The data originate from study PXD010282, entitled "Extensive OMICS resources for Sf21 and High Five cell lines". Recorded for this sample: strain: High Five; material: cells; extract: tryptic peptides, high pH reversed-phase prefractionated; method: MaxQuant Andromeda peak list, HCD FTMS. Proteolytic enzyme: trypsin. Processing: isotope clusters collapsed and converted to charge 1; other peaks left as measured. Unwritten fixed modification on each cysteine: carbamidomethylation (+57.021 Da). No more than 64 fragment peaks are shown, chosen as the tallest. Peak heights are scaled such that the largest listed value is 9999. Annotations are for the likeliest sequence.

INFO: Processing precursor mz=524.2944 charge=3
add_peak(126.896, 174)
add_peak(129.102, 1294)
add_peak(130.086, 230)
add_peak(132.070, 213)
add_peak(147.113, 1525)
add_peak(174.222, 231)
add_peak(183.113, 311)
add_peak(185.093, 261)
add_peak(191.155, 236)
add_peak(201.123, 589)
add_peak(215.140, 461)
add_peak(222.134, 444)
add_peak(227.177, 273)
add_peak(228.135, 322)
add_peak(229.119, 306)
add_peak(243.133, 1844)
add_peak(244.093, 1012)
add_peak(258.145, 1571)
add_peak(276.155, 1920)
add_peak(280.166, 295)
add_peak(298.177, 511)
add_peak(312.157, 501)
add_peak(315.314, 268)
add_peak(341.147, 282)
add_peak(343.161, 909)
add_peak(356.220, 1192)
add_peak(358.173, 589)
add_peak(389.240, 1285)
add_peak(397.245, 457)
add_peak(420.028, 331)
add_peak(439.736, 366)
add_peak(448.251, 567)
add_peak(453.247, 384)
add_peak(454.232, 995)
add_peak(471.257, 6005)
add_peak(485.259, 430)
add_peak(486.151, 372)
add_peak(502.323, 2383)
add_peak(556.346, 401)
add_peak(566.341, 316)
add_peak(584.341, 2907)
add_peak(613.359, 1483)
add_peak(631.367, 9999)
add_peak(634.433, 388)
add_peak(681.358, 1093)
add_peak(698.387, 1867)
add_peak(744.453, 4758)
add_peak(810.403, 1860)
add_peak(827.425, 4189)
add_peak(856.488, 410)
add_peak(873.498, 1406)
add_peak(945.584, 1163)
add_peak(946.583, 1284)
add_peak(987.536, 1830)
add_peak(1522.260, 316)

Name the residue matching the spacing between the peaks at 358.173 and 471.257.
gap=113.084; residue=leucine or isoleucine (L/I); residue mass=113.084

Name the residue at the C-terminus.
Lysine [K].

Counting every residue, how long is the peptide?
Residue count: 13.

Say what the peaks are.
y5 631.367
b4 471.257
y6 744.453
b7 827.425
b5 584.341
y4 502.323
y2 276.155
b6 698.387
b7-NH3 810.403
internal EI 243.133
y8 987.536
y2-H2O 258.145
y1 147.113
y5-H2O 613.359
y7 873.498
y1-H2O 129.102
y3 389.240
internal IEL 356.220
b6-NH3 681.358
internal NE 244.093
b4-NH3 454.232
internal NDI 343.161
internal DI-CO 201.123
b3 358.173
internal EI-CO 215.140
internal EIEL 485.259
a5 556.346
b4-H2O 453.247
internal LN 228.135
internal DI 229.119
b3-NH3 341.147
internal IL 227.177
y1-NH3 130.086

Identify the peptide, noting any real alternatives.
KNDILNEIELLEK
Assignment confidence: very high

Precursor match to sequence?
Calculated m/z 524.2944 implies an error of 0.0 ppm.

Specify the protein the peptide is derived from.
Partner of Y14 and mago (LOC113501787, A0A7E5WDT6, Trichoplusia ni), residues 174 to 186.